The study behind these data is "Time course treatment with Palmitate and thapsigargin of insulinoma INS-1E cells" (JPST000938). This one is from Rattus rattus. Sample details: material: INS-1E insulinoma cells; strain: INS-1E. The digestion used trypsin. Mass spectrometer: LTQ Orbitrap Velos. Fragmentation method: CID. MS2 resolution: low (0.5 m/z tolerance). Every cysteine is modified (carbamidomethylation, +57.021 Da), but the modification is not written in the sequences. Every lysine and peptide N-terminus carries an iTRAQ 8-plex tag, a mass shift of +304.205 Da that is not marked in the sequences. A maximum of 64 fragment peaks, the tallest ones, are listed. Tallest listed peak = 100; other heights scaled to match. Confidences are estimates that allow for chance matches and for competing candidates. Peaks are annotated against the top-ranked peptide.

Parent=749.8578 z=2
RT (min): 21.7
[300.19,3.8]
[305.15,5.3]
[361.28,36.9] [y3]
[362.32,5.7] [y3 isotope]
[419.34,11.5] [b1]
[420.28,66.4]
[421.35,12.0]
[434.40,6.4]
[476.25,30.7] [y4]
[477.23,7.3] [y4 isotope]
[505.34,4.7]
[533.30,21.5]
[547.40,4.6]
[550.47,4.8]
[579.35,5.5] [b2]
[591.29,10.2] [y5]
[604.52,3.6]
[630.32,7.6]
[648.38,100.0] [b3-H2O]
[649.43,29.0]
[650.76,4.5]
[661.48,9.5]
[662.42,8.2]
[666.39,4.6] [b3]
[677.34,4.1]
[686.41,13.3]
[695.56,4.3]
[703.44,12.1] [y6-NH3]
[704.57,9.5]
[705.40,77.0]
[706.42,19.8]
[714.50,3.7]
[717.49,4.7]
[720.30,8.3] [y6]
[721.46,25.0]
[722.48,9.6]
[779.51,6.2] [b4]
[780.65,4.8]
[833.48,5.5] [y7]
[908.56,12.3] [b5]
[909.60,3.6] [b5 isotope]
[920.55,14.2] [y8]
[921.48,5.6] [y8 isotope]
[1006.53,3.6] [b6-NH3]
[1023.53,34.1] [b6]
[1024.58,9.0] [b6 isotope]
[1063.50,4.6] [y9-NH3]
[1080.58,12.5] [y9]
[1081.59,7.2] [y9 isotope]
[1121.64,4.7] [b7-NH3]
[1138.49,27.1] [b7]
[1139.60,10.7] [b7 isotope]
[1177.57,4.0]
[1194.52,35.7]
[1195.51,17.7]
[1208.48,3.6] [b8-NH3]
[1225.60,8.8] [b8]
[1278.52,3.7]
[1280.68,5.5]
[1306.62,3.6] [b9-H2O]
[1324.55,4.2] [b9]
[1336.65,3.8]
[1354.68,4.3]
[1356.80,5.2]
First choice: NCSLEDDSVR
Probability correct: 99%
Alternative assignments: none close
Mods: only the fixed ones; Precursor mass error: -1.7 ppm; Share of listed intensity explained: 48%; Cleavages seen: 9 of 9; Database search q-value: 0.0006; From protein: Glucoside xylosyltransferase 1 (Gxylt1, Q6GX83); Residues: 382-391; Neutral mass: 1497.701 Da; Order not fixed by the main ion series: none